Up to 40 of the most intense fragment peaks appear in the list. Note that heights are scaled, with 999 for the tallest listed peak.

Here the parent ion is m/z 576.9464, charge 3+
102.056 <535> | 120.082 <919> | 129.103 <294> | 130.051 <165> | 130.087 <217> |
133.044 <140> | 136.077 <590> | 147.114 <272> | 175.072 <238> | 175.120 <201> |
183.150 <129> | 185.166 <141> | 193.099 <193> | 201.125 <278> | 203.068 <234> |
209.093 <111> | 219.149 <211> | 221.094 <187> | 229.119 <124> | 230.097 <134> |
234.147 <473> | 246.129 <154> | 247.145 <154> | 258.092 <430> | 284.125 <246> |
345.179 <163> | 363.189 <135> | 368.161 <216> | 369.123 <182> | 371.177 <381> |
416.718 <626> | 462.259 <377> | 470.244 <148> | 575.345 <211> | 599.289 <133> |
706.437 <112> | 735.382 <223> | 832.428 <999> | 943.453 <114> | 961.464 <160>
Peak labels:
* 147.114 = y1
* 234.147 = y2
* 363.189 = y3
* 462.259 = y4
* 575.345 = y5
* 735.382 = y6
* 832.428 = y7
* 416.718 = y7^2
* 961.464 = y8
* 203.068 = b2
* 129.103 = y1-H2O
* 130.087 = y1-NH3
* 345.179 = y3-H2O
* 943.453 = y8-H2O
* 284.125 = b3-H2O
* 175.072 = a2
* 193.099 = int. GY-CO
* 201.125 = int. VE-CO
* 219.149 = int. FV-CO
* 221.094 = int. GY
* 229.119 = int. VE
* 230.097 = int. PC[Carbamidomethyl]-CO
* 247.145 = int. FV
* 258.092 = int. PC[Carbamidomethyl]
* 368.161 = int. GYF
* 371.177 = int. PC[Carbamidomethyl]I
* 470.244 = int. PC[Carbamidomethyl]IV
* 599.289 = int. PC[Carbamidomethyl]IVE
* 102.056 = immonium E
* 120.082 = immonium F
* 133.044 = immonium C(cam)
* 136.077 = immonium Y
Sequence: DSVGYFVEPC[Carbamidomethyl]IVESK
Estimated confidence: very high
Competing matches: none
PTMs: carbamidomethylation on C10 | Calculated monoisotopic mass: 1727.8076 Da | Protein's organism: Homo sapiens | Residues the ladder does not order: D1-S2, V3-V7

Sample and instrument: Sample species: Homo sapiens. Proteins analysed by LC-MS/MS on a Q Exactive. Sample conditions: method: Q Exactive, LC-MS/MS. Peptide fragmentation: HCD.